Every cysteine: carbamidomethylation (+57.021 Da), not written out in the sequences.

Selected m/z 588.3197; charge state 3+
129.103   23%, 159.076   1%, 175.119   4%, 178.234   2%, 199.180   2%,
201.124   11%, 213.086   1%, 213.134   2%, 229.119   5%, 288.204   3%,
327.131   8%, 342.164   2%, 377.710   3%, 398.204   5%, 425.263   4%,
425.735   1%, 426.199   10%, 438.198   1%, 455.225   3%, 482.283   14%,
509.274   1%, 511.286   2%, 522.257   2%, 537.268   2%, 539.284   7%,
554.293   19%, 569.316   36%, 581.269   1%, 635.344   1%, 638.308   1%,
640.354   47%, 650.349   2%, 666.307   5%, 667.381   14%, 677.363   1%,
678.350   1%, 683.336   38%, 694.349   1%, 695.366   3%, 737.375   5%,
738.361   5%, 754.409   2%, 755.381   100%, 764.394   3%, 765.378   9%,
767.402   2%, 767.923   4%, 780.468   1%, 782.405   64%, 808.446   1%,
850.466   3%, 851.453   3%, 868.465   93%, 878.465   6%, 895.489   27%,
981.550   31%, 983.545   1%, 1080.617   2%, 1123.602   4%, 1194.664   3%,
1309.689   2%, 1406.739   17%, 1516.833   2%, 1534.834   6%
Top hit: DIKPDNVLLDASGHIR
ID confidence: 99%
PTMs: none
Formula: C76H127N23O25
Theoretical neutral mass: 1761.9373 Da
Mass error: -0.0 ppm
Share of listed intensity explained: 86%
Cleavages seen: 14 of 15
Order taken from the database: D1-I2
Peaks accounted for: y1+ = 175.119, y2+ = 288.204, y3+ = 425.263, y3++ = 213.134, y4+ = 482.283, y5+ = 569.316, y6+ = 640.354, y7+ = 755.381, y8+ = 868.465, y9+ = 981.550, y10+ = 1080.617, y11+ = 1194.664, y12+ = 1309.689, y13+ = 1406.739, y14+ = 1534.834, y14++ = 767.923, b2+ = 229.119, b6+ = 683.336, b7+ = 782.405, b8+ = 895.489, b10+ = 1123.602, y7-H2O+ = 737.375, y7-NH3+ = 738.361, y8-H2O++ = 425.735, y13-NH3++ = 695.366, y14-H2O+ = 1516.833, b6-NH3+ = 666.307, b7-H2O+ = 764.394, b7-NH3+ = 765.378, b8-NH3+ = 878.465, a2+ = 201.124, a7+ = 754.409, internal AS = 159.076, internal PD = 213.086, internal PDN = 327.131, internal PDNV = 426.199, internal KPDN = 455.225, internal PDNVL = 539.284

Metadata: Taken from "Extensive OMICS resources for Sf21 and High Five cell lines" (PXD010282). Organisms in this study: Spodoptera frugiperda and Trichoplusia ni. Peptides were generated by digestion with trypsin. Peaks come from MaxQuant's processed lists, in which most multiply charged fragments are given as 1+.